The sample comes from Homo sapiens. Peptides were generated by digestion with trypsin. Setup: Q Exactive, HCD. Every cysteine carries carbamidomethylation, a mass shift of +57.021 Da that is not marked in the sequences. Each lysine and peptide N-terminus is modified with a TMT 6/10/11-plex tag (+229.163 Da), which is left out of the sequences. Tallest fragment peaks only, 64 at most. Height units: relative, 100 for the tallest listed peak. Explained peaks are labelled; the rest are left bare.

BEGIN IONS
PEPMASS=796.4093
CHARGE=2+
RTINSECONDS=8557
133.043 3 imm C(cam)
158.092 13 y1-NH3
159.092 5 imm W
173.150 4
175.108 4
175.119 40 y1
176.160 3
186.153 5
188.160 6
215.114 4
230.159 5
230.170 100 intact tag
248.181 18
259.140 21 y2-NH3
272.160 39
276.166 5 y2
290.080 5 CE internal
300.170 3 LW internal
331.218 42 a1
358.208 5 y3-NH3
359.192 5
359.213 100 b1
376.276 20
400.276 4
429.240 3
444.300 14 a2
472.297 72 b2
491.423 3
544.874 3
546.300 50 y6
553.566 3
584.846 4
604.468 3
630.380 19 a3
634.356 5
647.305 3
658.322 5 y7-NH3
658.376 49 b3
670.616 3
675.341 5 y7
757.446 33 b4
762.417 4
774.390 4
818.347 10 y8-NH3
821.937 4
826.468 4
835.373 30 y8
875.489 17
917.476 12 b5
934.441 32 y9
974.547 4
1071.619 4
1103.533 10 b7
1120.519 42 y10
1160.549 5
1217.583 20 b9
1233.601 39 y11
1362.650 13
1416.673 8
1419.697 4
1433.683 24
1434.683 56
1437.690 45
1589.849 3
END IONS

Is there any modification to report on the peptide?
No, none to report.

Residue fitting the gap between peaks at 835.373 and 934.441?
The interval measures 99.068 and matches valine (V), residue mass 99.068.

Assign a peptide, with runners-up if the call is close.
ELWVCEGGGVTR [confident, 99%]

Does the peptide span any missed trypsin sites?
The peptide contains none.

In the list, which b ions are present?
b1, b2, b3, b4, b5, b7 and b9.